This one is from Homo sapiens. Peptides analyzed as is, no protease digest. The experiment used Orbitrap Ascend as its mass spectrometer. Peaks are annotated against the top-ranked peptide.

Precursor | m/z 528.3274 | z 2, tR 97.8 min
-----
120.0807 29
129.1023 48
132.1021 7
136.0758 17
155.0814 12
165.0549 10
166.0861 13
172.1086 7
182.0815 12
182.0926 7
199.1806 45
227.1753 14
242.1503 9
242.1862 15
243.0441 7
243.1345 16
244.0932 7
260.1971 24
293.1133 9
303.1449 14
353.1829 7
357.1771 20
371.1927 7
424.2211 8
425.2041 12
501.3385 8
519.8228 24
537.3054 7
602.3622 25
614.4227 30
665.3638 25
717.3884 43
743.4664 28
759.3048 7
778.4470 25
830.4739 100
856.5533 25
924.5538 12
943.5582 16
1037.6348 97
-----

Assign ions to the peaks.
- y1, 132.1021
- y2, 260.1971
- y4, 501.3385
- y5, 614.4227
- y6, 743.4664
- y7, 856.5533
- b8, 924.5538
- y2-H2O, 242.1862
- b2-H2O, 182.0926
- b4-H2O, 424.2211
- b4-NH3, 425.2041
- b5-H2O, 537.3054
- b6-H2O, 665.3638
- b7-H2O, 778.4470
- a2, 172.1086
- internal ELQ-H2O, 353.1829
- internal ELQ, 371.1927

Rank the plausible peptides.
QALELQLKL, secure
Looks chimeric with: LLLDSNIRL, charge 2, m/z 528.83; its peaks: b2 227.1753, y5 602.3622, y6 717.3884, y7 830.4739, y8 943.5582